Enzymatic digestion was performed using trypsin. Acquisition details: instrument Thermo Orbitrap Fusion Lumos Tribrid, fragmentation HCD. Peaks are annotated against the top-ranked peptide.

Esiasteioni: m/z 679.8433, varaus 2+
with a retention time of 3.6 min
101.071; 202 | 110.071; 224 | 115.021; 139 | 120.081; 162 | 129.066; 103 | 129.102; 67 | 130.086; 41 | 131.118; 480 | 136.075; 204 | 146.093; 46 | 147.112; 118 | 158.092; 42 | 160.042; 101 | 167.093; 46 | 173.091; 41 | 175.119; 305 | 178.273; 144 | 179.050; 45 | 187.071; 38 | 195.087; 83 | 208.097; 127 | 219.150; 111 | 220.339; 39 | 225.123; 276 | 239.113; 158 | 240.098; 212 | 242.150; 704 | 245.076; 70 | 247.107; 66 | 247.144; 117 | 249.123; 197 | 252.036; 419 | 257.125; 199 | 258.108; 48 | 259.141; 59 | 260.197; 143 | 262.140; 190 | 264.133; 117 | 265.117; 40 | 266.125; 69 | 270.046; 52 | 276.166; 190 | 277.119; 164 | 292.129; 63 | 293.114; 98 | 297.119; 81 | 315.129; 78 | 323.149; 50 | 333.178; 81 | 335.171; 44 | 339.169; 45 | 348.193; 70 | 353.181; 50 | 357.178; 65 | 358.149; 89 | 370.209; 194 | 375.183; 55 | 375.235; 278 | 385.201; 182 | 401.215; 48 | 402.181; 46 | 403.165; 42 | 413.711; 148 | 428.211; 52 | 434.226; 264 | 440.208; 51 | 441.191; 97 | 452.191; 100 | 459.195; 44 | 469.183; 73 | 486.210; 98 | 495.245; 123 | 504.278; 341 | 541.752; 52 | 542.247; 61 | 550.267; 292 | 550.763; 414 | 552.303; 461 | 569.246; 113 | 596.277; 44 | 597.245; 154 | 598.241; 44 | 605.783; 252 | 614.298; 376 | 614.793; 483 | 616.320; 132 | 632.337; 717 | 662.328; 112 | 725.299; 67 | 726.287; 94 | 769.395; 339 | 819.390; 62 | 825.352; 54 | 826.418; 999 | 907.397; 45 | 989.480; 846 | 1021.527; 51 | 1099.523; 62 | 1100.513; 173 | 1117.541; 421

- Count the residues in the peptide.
  The peptide has 11 residues.

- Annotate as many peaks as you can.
  y7 at 826.418; y8 at 989.480; y5 at 632.337; b2 at 242.150; y10-NH3^2 at 614.793; y9 at 1117.541; y9-NH3^2 at 550.763; y10-H2O^2 at 614.298; y4 at 504.278; y6 at 769.395; y1 at 175.119; y9-H2O^2 at 550.267; y3 at 375.235; b2-NH3 at 225.123; H immonium at 110.071; int QE-H2O at 240.098; Y immonium at 136.075; Q immonium at 101.071; int QQ at 257.125; b3 at 370.209; y2 at 276.166; y6^2 at 385.201; y9-NH3 at 1100.513; y7^2 at 413.711; y8^2 at 495.245; int QY-CO at 264.133; int GHQE at 452.191; int QYGH at 486.210; int YGH at 358.149; int GH at 195.087; int HQ at 266.125; int QEV at 357.178; int QY at 292.129; y9-H2O at 1099.523; y2-NH3 at 259.141; b7^2 at 428.211; int GHQ at 323.149; b3-NH3 at 353.181; int QE at 258.108; int GH-CO at 167.093; int QEV-H2O at 339.169; y1-NH3 at 158.092

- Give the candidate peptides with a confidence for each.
  - IQQYGHQEVTR [0.99]

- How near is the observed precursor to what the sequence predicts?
  Theoretical m/z = 679.8442, thus error = -1.3 ppm.

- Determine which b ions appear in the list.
  b2, b3 and b7.

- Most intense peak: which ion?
  Ion y7 is the peak at m/z 826.418: the last 7 residues (GHQEVTR), charge 1+.